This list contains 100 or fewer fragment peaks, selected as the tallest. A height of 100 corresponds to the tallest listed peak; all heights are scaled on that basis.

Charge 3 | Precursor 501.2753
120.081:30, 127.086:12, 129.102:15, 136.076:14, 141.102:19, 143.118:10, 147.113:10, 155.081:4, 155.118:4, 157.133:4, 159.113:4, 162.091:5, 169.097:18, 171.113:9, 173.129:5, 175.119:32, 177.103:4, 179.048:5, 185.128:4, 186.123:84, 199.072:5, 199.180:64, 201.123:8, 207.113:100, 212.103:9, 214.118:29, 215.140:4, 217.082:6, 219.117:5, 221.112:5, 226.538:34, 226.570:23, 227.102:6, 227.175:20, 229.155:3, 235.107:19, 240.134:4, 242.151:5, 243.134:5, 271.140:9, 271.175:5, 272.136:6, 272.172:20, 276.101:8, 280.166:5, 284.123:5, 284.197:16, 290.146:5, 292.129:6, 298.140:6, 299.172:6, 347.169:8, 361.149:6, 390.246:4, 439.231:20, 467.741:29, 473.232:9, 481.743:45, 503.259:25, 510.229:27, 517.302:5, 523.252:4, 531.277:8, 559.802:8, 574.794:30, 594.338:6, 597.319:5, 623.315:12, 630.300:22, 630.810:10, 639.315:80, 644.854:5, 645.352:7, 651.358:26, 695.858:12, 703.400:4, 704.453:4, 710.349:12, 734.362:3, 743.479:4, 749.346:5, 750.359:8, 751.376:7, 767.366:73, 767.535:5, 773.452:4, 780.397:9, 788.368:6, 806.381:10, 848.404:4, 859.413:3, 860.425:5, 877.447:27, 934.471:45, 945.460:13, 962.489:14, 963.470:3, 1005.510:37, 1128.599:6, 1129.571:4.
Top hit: NVGLIAGPEGGFSRK
Est. probability: 0.99
Elemental formula: C66H108N20O20
Precursor error: -0.5 ppm
Matched intensity: 31%
Cleavages seen: 11 of 14
Organism: Fervidobacterium changbaicum
Measured neutral mass: 1500.804 Da
Residues the ladder does not order: N1-V2, G11-F12, S13-R14
Ions assigned: {"120.081": "immonium F", "129.102": "y1-H2O", "147.113": "y1", "186.123": "a2", "214.118": "b2", "242.151": "int IAG", "271.140": "b3", "284.123": "int GPE", "284.197": "int GLI", "292.129": "int GFS", "390.246": "y3", "439.231": "y8(2+)", "467.741": "y9(2+)", "503.259": "y10(2+)", "559.802": "y11(2+)", "594.338": "y5", "644.854": "y13(2+)", "645.352": "y13(2+) iso1", "651.358": "y6", "780.397": "y7", "860.425": "y8-NH3", "877.447": "y8", "934.471": "y9", "1005.510": "y10"}

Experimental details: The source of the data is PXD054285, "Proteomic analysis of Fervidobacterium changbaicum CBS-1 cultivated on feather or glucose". In terms of species, the sample is from Fervidobacterium changbaicum. The sample: strain: CBS-1; genome: CP026721. Proteins were subjected to digestion with trypsin. Instrument for these spectra: Orbitrap Exploris 480.